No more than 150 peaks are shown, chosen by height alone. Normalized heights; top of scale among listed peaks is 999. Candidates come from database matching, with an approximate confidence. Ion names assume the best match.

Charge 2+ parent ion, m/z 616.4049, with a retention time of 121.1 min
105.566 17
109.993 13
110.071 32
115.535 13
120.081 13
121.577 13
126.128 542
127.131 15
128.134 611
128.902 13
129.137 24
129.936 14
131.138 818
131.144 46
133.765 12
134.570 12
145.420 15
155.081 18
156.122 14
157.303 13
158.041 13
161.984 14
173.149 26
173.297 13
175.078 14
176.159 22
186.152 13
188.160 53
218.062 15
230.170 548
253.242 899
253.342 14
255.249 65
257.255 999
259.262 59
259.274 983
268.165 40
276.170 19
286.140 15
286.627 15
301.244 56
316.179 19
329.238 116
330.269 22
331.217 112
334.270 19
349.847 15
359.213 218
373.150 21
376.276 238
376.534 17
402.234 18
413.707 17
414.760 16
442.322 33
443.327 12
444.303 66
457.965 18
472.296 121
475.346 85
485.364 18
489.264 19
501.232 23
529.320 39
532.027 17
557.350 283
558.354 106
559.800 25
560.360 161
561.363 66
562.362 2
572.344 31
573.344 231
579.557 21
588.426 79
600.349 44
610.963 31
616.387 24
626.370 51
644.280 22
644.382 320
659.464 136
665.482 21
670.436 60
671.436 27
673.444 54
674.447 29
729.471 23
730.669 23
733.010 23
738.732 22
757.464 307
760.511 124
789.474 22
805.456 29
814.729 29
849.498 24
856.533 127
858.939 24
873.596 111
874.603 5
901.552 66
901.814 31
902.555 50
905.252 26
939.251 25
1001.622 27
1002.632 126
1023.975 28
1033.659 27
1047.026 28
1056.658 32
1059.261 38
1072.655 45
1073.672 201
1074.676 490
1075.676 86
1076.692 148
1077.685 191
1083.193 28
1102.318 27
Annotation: 126.128: reporter ion; 127.131: reporter ion; 128.134: reporter ion; 129.137: reporter ion; 131.138: reporter ion; 131.144: reporter ion; 230.170: cleaved tag; 331.217: a(1); 359.213: b(1); 376.276: y(1); 444.303: a(2); 472.296: b(2); 475.346: y(2); 573.344: b(3); 588.426: y(3); 616.387: a(4); 626.370: b(4)-18; 644.382: b(4); 659.464: y(4); 729.471: a(5); 757.464: b(5); 760.511: y(5); 856.533: b(6); 873.596: y(6); 874.603: y(6) M+1
First choice: (+229.16)-ELTALVK(+229.16) - high, 90%; else (+229.16)-ELTAIVK(+229.16) - very low, 5%
Modifications: a TMT 6/10/11-plex tag on the N-terminus and a TMT 6/10/11-plex tag on K7 | Precursor error: -0.1 ppm | Share of listed intensity explained: 42% | Cleavages seen: 6 of 6 | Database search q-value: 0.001

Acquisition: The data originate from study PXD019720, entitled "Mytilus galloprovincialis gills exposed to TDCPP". Derived from Mytilus galloprovincialis. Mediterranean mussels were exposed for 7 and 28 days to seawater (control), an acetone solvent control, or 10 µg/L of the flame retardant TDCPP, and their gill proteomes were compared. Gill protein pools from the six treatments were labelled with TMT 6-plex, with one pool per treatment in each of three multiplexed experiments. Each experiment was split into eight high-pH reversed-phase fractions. Conditions of this sample: run type: fraction series; material: gills; mixed conditions: control, solvent control (acetone) and TDCPP 10 µg/L at 7 and 28 days; extract: high pH reversed-phase peptide fraction; fraction: fraction 6. Protease used: trypsin. Instrument: LTQ Orbitrap Elite.